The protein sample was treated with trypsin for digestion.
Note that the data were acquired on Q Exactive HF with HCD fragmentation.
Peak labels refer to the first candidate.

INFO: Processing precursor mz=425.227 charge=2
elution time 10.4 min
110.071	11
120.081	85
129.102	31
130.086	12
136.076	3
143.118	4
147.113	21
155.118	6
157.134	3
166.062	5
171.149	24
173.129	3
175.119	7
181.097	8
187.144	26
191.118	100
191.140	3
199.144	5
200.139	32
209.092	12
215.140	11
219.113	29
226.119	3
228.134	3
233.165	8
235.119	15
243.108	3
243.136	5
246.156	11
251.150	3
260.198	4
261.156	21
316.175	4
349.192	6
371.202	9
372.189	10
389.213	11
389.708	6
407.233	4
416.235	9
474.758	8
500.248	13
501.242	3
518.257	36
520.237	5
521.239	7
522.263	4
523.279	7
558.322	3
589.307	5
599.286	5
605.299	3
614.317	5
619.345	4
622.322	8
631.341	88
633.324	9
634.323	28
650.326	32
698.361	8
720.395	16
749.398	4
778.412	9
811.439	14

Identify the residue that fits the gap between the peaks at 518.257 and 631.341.
A difference of 113.084 is observed; it matches leucine or isoleucine (L/I), residue mass 113.084.

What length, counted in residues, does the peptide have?
Number of residues: 7.

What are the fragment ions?
147.113 is y1, 261.156 is y2, 389.213 is y3, 518.257 is y4, 631.341 is y5, 316.175 is y5++, 778.412 is y6, 389.708 is y6++, 219.113 is b2, 129.102 is y1-H2O, 130.086 is y1-NH3, 371.202 is y3-H2O, 372.189 is y3-NH3, 500.248 is y4-H2O, 614.317 is y5-NH3, 191.118 is a2, 215.140 is internal LE-CO, 243.108 is internal QN, 243.136 is internal LE, 120.081 is Imm-F

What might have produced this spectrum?
AFLEQNK - 99%

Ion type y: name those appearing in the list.
y1, y2, y3, y4, y5 and y6.

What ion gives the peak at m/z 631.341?
The m/z 631.341 peak is y5, meaning the last 5 residues (LEQNK), charge 1+.